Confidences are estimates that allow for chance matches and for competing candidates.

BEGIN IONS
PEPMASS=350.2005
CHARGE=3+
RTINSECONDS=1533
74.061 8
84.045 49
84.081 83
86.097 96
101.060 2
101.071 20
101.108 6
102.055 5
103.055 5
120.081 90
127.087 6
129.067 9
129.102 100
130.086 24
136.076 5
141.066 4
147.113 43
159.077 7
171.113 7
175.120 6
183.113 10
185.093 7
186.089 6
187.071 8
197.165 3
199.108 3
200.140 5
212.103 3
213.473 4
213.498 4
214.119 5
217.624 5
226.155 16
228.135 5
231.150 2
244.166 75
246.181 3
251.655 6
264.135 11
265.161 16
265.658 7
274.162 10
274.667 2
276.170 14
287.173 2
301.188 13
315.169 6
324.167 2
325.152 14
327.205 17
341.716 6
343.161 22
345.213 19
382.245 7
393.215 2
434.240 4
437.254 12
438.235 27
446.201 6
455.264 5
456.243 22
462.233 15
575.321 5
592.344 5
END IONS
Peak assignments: 147.113 -> y1+ +K, 74.061 -> y1++, 246.181 -> y2+ +V, 393.215 -> y3+ +M(ox), 226.155 -> b2+ +KP, 251.655 -> b4++ +YL, 129.102 -> y1-H2O+, 130.086 -> y1-NH3+, 101.108 -> a1+, 84.081 -> imm. K-NH3, 86.097 -> imm. L/I, 136.076 -> imm. Y
Putative peptide: KPYLPGM(ox)VK
Posterior probability: 70%
Other contenders: anything else - 30%
Neutral mass: 1047.580 Da

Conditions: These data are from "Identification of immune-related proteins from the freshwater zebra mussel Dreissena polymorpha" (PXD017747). The origin of the sample is Dreissena polymorpha. The peptides come from proteins digested with trypsin. What were the spectra measured on? Q Exactive HF.